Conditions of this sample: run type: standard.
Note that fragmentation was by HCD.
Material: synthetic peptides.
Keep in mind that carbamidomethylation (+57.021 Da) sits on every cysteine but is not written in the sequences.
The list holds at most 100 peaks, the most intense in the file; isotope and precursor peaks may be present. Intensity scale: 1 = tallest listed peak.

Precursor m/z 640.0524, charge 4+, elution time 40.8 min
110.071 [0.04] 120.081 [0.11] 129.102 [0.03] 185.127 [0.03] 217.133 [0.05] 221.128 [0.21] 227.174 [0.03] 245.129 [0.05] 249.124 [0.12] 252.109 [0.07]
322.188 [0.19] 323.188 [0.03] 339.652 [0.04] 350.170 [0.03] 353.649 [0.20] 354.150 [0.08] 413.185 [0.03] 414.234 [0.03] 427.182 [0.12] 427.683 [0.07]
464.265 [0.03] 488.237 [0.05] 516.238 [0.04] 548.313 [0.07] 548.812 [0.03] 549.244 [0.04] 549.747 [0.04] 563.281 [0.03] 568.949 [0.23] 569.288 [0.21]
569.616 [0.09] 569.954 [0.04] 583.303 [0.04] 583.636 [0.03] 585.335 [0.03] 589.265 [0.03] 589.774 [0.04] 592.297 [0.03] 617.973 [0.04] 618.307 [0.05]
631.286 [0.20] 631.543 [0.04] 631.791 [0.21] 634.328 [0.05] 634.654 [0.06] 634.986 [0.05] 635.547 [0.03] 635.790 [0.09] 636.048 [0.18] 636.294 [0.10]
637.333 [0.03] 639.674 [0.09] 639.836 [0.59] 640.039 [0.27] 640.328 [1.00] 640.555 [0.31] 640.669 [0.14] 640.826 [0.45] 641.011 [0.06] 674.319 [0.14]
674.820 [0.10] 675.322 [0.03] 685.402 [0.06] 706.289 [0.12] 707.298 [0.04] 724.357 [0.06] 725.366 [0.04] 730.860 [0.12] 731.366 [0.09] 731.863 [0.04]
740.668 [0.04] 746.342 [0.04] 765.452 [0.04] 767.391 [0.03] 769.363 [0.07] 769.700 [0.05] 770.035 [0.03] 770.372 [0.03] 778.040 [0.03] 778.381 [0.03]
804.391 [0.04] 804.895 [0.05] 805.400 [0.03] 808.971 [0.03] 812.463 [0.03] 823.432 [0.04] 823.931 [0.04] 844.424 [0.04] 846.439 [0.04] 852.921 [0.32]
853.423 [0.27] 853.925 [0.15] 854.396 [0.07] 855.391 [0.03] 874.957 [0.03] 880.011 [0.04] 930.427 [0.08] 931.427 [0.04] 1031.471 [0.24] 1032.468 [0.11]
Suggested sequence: NHTSEHFPFLGISDNHSLSDFR, probability 99%
Modified residues: none
Formula: C113H161N33O36
Calculated mass: 2556.1782 Da
Precursor error: +0.9 ppm
Residues whose order the peaks leave open: N1-H2, T3-H6, G11-I12, S13-D14, N15-H16, L18-D20, F21-R22
Fragment ions:
322.188  y(2)
637.333  y(5)
724.357  y(6)
488.237  y(8)^2+
589.265  y(10)^2+
674.319  y(12)^2+
730.860  y(13)^2+
804.391  y(14)^2+
852.921  y(15)^2+
568.949  y(15)^3+
617.973  y(16)^3+
769.363  y(20)^3+
252.109  b(2)
706.289  b(6)
353.649  b(6)^2+
427.182  b(7)^2+
549.244  b(9)^2+
635.547  precursor-H2O^4+
635.790  precursor-NH3^4+
110.071  imm H
120.081  imm F
323.188  y(2) M+1
354.150  b(6)^2+ M+1
427.683  b(7)^2+ M+1
549.747  b(9)^2+ M+1
569.288  y(15)^3+ M+1
618.307  y(16)^3+ M+1
674.820  y(12)^2+ M+1
675.322  y(12)^2+ M+2
707.298  b(6) M+1
725.366  y(6) M+1
731.366  y(13)^2+ M+1
731.863  y(13)^2+ M+2
769.700  y(20)^3+ M+1
770.035  y(20)^3+ M+2
770.372  y(20)^3+ M+3
804.895  y(14)^2+ M+1
805.400  y(14)^2+ M+2
853.423  y(15)^2+ M+1
853.925  y(15)^2+ M+2